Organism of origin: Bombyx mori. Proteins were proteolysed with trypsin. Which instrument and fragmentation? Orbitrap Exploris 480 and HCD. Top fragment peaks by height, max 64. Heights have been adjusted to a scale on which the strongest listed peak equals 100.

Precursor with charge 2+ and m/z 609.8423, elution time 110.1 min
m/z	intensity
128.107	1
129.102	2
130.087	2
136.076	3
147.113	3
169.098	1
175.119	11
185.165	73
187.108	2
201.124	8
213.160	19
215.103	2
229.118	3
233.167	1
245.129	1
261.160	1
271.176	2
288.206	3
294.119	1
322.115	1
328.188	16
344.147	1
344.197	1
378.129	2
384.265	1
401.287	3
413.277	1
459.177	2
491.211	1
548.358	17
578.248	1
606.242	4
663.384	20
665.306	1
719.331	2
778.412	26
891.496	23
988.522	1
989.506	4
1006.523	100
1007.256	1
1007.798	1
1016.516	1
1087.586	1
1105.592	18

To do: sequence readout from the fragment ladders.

For the precursor at m/z 609.8423 in charge state 2+, the neutral mass is 1217.670 Da.

y ions read from the C-terminal end; the starting point is water plus a proton (19.018):
y1 175.119: +156.101 = R
y2 288.206: +113.087 = L/I
y3 401.287: +113.081 = L/I
y4 548.358: +147.071 = F
y5 663.384: +115.026 = D
y6 778.412: +115.028 = D
y7 891.496: +113.084 = L/I
y8 1006.523: +115.027 = D
y9 1105.592: +99.069 = V
Subtracting the last y ion from MH+: 113.09 = L/I

Here is the b series, read from the N-terminus and starting from a proton (1.007):
b2 213.160: +212.153 = a gap (could be L/I + V, in either order)
b3 328.188: +115.028 = D

Peptide matched to the spectrum: IVDIDDFILR, computed mass 1217.666 Da. These steps cannot tell L from I.

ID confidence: 0.99
Fragment matches: y1 +R 175.119; y2 +L 288.206; y3 +I 401.287; y4 +F 548.358; y5 +D 663.384; y6 +D 778.412; y7 +I 891.496; y8 +D 1006.523; y9 +V 1105.592; b2 +IV 213.160; b3 +D 328.188; y2-NH3 271.176; y3-NH3 384.265; y8-NH3 989.506; y9-H2O 1087.586; a2 185.165; internal VD-CO 187.108; internal DI-CO 201.124; internal VD 215.103; internal DI 229.118; internal FI-CO 233.167; internal FI 261.160; internal DID 344.147; internal DDF 378.129; internal IDDF 491.211